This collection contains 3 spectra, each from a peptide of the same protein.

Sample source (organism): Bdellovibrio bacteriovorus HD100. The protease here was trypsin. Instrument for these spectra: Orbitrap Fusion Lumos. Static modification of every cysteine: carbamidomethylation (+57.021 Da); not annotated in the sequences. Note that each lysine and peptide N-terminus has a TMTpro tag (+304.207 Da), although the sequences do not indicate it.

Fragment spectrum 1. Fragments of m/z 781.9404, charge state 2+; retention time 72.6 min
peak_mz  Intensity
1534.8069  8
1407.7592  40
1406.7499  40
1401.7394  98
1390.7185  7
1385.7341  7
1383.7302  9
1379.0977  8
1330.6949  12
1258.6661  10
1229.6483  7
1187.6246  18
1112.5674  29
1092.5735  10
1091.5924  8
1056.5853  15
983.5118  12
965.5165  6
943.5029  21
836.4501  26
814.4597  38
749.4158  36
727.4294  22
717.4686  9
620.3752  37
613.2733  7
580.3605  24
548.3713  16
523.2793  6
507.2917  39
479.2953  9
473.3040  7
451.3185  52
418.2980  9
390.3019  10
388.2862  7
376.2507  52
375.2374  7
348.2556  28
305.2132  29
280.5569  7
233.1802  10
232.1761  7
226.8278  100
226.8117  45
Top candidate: AMLESFEK [99%]
Fragment assignments:
305.2132  intact tag
348.2556  a1
376.2507  b1
451.3185  y1
479.2953  a2
507.2917  b2
580.3605  y2
620.3752  b3
727.4294  y3
749.4158  b4
814.4597  y4
836.4501  b5
943.5029  y5
983.5118  b6
1056.5853  y6
1112.5674  b7
1187.6246  y7

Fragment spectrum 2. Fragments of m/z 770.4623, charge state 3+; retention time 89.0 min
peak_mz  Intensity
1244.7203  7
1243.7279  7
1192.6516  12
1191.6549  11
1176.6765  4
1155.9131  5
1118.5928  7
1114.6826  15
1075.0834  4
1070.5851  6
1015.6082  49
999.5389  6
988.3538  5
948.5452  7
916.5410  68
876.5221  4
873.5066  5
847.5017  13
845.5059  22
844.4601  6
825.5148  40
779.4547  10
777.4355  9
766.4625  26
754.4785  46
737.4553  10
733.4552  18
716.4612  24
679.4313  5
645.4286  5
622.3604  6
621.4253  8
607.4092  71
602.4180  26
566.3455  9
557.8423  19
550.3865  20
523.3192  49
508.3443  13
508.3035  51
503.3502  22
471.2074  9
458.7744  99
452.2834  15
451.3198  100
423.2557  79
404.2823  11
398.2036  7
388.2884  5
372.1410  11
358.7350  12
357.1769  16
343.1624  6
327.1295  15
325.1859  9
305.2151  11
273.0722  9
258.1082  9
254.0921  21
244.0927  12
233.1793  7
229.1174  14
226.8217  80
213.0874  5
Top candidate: VVVNEAVVEQIAFGVK [99%]
Fragment assignments:
229.1174  internal VE
244.0927  internal NE
258.1082  internal EQ
305.2151  intact tag
343.1624  internal VNE
357.1769  internal VEQ
404.2823  b1
451.3198  y1
503.3502  b2
550.3865  y2
602.4180  b3
607.4092  y3
716.4612  b4
737.4553  y4-NH3
754.4785  y4
825.5148  y5
845.5059  b5
916.5410  b6
1015.6082  b7
1114.6826  b8
1243.7279  b9
1244.7203  b9 13C

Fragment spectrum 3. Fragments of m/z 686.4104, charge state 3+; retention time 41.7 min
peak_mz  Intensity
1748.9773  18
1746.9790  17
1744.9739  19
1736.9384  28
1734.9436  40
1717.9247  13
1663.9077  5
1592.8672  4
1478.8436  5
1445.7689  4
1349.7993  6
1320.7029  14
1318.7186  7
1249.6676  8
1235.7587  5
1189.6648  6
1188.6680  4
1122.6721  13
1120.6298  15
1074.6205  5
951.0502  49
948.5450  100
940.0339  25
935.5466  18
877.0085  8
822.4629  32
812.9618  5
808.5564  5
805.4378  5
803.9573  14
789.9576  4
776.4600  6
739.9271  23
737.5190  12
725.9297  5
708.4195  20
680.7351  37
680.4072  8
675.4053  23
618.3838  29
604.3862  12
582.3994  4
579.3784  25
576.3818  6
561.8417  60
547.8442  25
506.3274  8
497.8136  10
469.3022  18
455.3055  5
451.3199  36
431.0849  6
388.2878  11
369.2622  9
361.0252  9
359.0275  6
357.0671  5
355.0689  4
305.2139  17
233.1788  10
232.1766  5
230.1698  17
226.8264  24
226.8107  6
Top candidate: KAEGQLNEQK [99%]
Fragment assignments:
305.2139  intact tag
369.2622  b1^2+
451.3199  y1
469.3022  b3^2+
497.8136  b4^2+
561.8417  b5^2+
579.3784  y2
618.3838  b6^2+
675.4053  b7^2+
680.4072  precursor-H2O^3+
680.7351  precursor-NH3^3+
708.4195  y3
737.5190  b1
739.9271  b8^2+
803.9573  b9^2+
805.4378  y4-NH3
808.5564  b2
822.4629  y4
935.5466  y5
1120.6298  y7
1122.6721  b5
1235.7587  b6
1249.6676  y8
1320.7029  y9
1349.7993  b7
1478.8436  b8

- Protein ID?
  TIGR03545 family protein (Bd2946, Q6MJ40).

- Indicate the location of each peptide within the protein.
  VVVNEAVVEQIAFGVK (112-127), AMLESFEK (194-201), KAEGQLNEQK (603-612).

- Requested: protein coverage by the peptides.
  34 of 651 amino acid residues (5%).